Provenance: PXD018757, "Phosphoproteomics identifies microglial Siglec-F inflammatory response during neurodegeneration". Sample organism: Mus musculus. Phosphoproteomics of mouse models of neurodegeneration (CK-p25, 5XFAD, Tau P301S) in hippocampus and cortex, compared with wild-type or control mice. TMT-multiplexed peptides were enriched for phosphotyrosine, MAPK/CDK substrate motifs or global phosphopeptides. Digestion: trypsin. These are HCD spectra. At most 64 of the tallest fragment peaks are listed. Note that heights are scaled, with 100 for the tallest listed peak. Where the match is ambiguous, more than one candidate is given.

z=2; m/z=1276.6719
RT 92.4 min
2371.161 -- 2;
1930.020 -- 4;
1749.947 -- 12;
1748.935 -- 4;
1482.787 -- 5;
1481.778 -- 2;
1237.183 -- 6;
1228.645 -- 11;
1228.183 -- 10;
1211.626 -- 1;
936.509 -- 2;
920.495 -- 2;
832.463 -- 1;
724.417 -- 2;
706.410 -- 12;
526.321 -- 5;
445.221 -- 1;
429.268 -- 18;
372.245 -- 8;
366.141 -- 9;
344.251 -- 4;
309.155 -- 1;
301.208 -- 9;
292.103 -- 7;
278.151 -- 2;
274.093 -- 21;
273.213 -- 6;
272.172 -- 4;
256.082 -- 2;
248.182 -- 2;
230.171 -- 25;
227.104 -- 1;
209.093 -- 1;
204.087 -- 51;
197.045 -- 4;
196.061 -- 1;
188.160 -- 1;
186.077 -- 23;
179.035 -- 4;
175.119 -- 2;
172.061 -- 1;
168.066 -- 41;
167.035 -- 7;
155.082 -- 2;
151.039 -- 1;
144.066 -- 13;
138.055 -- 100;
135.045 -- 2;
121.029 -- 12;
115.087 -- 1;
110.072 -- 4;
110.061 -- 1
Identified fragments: 175.119 = y1, 272.172 = y2, 920.495 = y10, 1228.645 = y14, 1481.778 = y17, 1748.935 = y20, 301.208 = b1, 372.245 = b2, 429.268 = b3, 526.321 = b4, 1211.626 = y14-17, 706.410 = b6-98, 273.213 = a1, 344.251 = a2, 230.171 = whole tag
Best candidate: [TMT6plex]-AAGPPT[Phospho]PGLGPVPGPGPGPGPGSVPR (confidence 90%)
Modified residues: a TMT 6/10/11-plex tag on the N-terminus and phosphorylation on T6
Calculated monoisotopic mass: 2551.3151 Da
Error: +5.5 ppm
Explained intensity: 24%
Backbone bonds with an ion: 10 of 25
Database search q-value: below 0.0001
Source protein: Protein bassoon (Bsn, O88737)
Taxon: Mus musculus
Measured neutral mass: 2551.329 Da
Order not shown by the fragments: P5-T6, P7-L9, G10-V12, P13-G16, P17-V24